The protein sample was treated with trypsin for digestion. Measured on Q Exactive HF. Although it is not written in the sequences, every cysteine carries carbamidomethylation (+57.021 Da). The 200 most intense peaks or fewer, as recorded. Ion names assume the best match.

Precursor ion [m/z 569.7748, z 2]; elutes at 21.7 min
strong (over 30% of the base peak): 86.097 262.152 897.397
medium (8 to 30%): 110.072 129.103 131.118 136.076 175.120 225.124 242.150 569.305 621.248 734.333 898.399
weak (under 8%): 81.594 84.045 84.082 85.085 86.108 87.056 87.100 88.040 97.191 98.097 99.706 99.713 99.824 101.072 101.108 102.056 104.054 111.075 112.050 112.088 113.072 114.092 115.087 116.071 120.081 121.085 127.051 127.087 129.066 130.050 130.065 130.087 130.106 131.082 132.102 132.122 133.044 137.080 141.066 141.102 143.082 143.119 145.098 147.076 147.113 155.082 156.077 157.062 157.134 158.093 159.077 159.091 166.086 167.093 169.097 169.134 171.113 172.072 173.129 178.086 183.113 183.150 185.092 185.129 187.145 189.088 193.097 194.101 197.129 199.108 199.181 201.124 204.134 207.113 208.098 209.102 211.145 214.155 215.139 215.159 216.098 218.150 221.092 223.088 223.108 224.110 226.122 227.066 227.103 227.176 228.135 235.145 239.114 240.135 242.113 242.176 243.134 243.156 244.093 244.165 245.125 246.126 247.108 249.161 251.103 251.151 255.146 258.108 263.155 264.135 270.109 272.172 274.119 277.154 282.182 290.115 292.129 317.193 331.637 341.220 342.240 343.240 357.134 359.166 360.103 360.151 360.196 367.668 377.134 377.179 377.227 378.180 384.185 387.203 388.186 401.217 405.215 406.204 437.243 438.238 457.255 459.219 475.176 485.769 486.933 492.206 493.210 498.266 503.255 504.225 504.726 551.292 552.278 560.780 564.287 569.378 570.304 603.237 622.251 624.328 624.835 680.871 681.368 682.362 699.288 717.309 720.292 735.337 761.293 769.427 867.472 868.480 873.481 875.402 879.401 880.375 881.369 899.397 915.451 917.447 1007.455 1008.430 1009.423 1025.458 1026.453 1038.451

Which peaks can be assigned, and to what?
immonium E-H2O = 84.045 | immonium L/I = 86.097 | immonium L/I M+1 = 87.100 | immonium D = 88.040 | immonium Q = 101.072 | immonium E = 102.056 | immonium R-NH3 = 112.088 | immonium Y = 136.076 | immonium Y M+1 = 137.080 | y1-NH3 = 158.093 | y1 = 175.120 | a2 = 214.155 | LE-CO internal = 215.139 | a2 M+1 = 215.159 | b2-NH3 = 225.124 | b2 = 242.150 | LE internal = 243.134 | b2 M+1 = 243.156 | y2-NH3 = 245.125 | YL-CO internal = 249.161 | y2 = 262.152 | y2 M+1 = 263.155 | QY-CO internal = 264.135 | YL internal = 277.154 | QY internal = 292.129 | y3-H2O = 359.166 | EDD internal = 360.103 | y3-NH3 = 360.151 | y6++ = 367.668 | y3 = 377.179 | y3 M+1 = 378.180 | b3-H2O = 387.203 | b3-NH3 = 388.186 | b3 = 405.215 | y4-NH3 = 475.176 | y4 = 492.206 | y4 M+1 = 493.210 | y8-H2O++ = 504.225 | y8-H2O++ M+1 = 504.726 | y5-H2O = 603.237 | y5 = 621.248 | y5 M+1 = 622.251 | y6-NH3 = 717.309 | y6 = 734.333 | y6 M+1 = 735.337 | y7-NH3 = 880.375 | y7 = 897.397 | y7 M+1 = 898.399 | y7 M+2 = 899.397 | y8-NH3 = 1008.430 | y8 = 1025.458

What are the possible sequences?
IQYLEDDSR, probability 99%

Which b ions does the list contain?
b2 and b3.

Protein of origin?
Ig-like domain-containing protein (GEV33_013353, A0A8J6L823, Tenebrio molitor), residues 7700 to 7708.